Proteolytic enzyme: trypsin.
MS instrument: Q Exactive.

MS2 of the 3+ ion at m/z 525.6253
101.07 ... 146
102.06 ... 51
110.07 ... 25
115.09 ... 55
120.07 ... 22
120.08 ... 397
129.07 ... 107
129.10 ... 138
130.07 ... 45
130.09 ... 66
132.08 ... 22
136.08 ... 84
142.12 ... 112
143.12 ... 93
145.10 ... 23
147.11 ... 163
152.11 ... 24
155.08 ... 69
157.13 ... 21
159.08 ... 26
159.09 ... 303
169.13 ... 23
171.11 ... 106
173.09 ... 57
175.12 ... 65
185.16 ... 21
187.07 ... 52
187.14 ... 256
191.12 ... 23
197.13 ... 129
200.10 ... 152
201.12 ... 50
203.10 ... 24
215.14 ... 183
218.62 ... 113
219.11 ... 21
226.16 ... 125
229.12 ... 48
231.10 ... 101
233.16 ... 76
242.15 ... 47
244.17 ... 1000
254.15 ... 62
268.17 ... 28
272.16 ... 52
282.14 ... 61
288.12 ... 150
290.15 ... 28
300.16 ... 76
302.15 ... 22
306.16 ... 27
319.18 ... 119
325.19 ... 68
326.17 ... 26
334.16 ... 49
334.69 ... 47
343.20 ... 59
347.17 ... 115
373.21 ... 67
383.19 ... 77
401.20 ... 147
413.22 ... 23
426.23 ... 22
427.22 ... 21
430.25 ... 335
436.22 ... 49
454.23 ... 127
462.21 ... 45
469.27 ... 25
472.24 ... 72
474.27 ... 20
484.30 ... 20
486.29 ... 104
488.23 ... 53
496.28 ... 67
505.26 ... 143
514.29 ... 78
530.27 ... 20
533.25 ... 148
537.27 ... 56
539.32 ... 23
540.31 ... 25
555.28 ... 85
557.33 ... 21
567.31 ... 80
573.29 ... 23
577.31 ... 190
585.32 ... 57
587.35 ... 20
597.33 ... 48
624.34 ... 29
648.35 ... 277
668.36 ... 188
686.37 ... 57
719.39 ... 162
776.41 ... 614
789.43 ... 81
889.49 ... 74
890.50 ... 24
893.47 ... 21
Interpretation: LTEGIATLGAAFWPK (prob. 0.99)
Mods: none
Molecular formula: C75H115N17O20
Calculated mass: 1573.8504 Da
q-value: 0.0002
Peak identities: y(2) (244.17), y(7) (776.41), immonium F (120.08), y(3) (430.25), immonium W (159.09), y(5) (648.35), a(2) (187.14), y(4) (577.31), b(7)-18 (668.36), b(2) (215.14), y(1) (147.11), y(6) (719.39), int(GAA) (200.10), int(TEG) (288.12), b(4) (401.20), int(GA-28) (101.07), y(1)-18 (129.10), b(2)-18 (197.13), y(2)-18 (226.16), int(GAAF) (347.17), int(GA) (129.07), int(GI) (171.11), a(5) (486.29), int(TE) (231.10), int(GI-28) (143.12), b(6)-18 (567.31), b(5) (514.29), b(4)-18 (383.19), int(EGI) (300.16), y(8) (889.49), int(AT-18) (155.08), b(5)-18 (496.28), a(4) (373.21), y(1)-17 (130.09), int(TLG-18) (254.15), int(EGI-18) (282.14), int(GIAT) (343.20), b(6) (585.32), b(7) (686.37), int(AT) (173.09), int(TLG) (272.16), int(EG) (187.07), immonium E (102.06), int(FW) (334.16), int(GIA) (242.15), int(AAF) (290.15), int(FW-28) (306.16), int(EG-28) (159.08), b(3)-18 (326.17), int(TE-28) (203.10), int(AF-28) (191.12), int(AT-28) (145.10), y(3)-17 (413.22), a(6) (557.33), int(AF) (219.11)